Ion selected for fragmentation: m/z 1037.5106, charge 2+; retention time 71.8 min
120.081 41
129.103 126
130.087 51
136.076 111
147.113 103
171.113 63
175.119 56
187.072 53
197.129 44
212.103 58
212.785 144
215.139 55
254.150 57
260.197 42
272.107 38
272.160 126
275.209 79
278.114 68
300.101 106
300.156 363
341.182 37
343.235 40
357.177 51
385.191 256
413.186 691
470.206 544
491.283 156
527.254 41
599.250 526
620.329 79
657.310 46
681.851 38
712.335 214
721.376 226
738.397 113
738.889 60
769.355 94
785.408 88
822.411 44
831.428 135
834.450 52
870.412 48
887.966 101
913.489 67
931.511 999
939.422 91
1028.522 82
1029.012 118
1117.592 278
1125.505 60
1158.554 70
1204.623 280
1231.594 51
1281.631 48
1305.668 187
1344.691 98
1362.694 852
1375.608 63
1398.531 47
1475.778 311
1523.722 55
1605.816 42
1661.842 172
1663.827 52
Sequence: C[+39.9949]GVIGEIGTSWPITESEKK
Certainty: 70%
Interpreted peaks:
129.10 y1-H2O
130.09 y1-NH3
147.11 y1
171.11 internal IG
187.07 internal GE
197.13 internal IT-H2O
215.14 internal IT
254.15 internal IGT-H2O
272.11 a3
272.16 internal IGT
275.21 y2
300.10 b3
300.16 internal IGE
357.18 internal GEIG
385.19 a4
413.19 b4
470.21 b5
491.28 y4
599.25 b6
620.33 y5
657.31 internal PITESE
681.85 y12²⁺
712.34 b7
721.38 y6
738.40 y13²⁺
769.36 b8
831.43 y15²⁺
870.41 b9
887.97 y16²⁺
931.51 y8
939.42 b10-H2O
1117.59 y9
1125.51 b11-H2O
1204.62 y10
1305.67 y11
1344.69 y12-H2O
1362.69 y12
1475.78 y13
1661.84 y15

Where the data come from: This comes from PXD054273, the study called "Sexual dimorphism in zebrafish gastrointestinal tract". Source species: Danio rerio. Sample conditions: material: gastrointestinal tract. Protease: trypsin. Spectra were acquired by HCD fragmentation; the instrument was Q Exactive HF.